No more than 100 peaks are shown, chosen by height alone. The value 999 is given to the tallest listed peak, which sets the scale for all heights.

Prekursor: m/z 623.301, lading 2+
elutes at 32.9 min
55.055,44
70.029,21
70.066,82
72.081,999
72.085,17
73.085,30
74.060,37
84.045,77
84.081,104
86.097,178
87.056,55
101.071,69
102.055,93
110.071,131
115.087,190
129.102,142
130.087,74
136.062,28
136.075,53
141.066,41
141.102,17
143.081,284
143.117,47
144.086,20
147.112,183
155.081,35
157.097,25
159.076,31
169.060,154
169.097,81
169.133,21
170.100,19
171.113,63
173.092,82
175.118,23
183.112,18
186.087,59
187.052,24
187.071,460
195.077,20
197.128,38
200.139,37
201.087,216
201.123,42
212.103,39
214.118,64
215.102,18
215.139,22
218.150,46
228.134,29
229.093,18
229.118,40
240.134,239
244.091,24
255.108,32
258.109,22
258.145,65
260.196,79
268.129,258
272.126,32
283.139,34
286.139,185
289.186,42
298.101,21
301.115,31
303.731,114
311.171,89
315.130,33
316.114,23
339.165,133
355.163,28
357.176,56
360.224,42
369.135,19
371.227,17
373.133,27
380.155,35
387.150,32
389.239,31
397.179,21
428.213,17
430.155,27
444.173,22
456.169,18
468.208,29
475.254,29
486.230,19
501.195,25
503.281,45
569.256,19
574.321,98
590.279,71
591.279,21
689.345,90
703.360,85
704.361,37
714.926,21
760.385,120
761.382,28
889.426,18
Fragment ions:
72.081 immonium V
187.071 b2
268.129 b3-H2O
201.087 internal-AE
286.139 b3
147.112 y1
86.097 immonium L/I
169.060 b2-H2O
129.102 y1-H2O
339.165 b4-H2O
760.385 y7
84.081 immonium K-NH3
574.321 y5
102.055 a1
689.345 y6
173.092 internal-AE-CO
260.196 y2
84.045 immonium E-H2O
130.087 y1-NH3
258.145 a3
171.113 internal-VA
186.087 internal-AN
357.176 b4
87.056 immonium N
143.117 internal-VA-CO
503.281 y4
315.130 internal-ANE
387.150 internal-AEAD
301.115 internal-DAN
159.076 a2
389.239 y3
73.085 immonium V iso1
468.208 b5-H2O
228.134 internal-GVA
761.382 y7 iso1
430.155 internal-DANE
157.097 internal-GV
244.091 internal-NE
316.114 internal-EAD
258.109 internal-ADA
298.101 internal-EAD-H2O
889.426 y8
428.213 internal-ANEL
371.227 y3-H2O
Hits:
* EGVAEADANELK 99%
Modifications: none
Chemical formula: C51H84N14O22
Explained intensity: 62%
Bonds covered: 10 of 11
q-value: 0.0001
Protein match: Large ribosomal subunit protein bL12 (rplL, A0A3F3H2B6)
Measured neutral mass: 1244.587 Da
Order not shown by the fragments: E1-G2

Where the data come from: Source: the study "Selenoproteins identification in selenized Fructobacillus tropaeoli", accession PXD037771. Source species: Fructobacillus tropaeoli. Conditions of this sample: strain: CRL 2034; material: cell-free extract; medium: MRSf; time: 24 h growth; extract: size-exclusion chromatography selenium peak fraction, trypsin digest. For digestion, trypsin was used. Fragmentation: HCD; instrument: Q Exactive HF.